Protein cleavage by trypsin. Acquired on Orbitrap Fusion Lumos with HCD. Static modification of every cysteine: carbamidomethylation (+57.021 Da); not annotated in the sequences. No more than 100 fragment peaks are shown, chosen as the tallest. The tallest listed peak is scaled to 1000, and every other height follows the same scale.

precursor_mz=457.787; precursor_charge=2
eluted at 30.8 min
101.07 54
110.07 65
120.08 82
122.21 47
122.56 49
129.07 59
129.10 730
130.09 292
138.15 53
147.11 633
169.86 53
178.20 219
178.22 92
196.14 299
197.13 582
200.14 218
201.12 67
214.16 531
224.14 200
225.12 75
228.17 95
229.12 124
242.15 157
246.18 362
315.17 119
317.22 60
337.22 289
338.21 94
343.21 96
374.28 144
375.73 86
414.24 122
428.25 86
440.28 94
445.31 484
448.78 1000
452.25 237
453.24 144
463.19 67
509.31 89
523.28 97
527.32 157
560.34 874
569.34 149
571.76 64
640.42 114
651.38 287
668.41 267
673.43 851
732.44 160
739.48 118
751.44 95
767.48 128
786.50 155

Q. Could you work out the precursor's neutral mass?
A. Using (m/z − 1.00728) × 2, the mass is 913.559 Da.

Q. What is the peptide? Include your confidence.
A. QLLDAKVK
How sure: near certain

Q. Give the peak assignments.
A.
- y1, 147.11
- y2, 246.18
- y3, 374.28
- y4, 445.31
- y5, 560.34
- y6, 673.43
- y6 2+, 337.22
- y7, 786.50
- b2, 242.15
- y1-H2O, 129.10
- y1-NH3, 130.09
- y2-H2O, 228.17
- b2-H2O, 224.14
- b2-NH3, 225.12
- b3-NH3, 338.21
- b4-H2O, 452.25
- b4-NH3, 453.24
- b5-H2O, 523.28
- b6-H2O, 651.38
- b7-NH3, 751.44
- b7-H2O 2+, 375.73
- a1, 101.07
- a2, 214.16
- parent-H2O 2+, 448.78
- int. AK, 200.14
- int. LD-CO, 201.12
- int. LD, 229.12
- int. DAK, 315.17
- int. DAKV, 414.24

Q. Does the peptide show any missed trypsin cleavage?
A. missed=1; after K6.

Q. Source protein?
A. Factor VII-activating protease (EGK_20075, G7N157), residues 465 to 472; it is shared, with other genes numbering 1.

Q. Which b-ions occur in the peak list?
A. b2.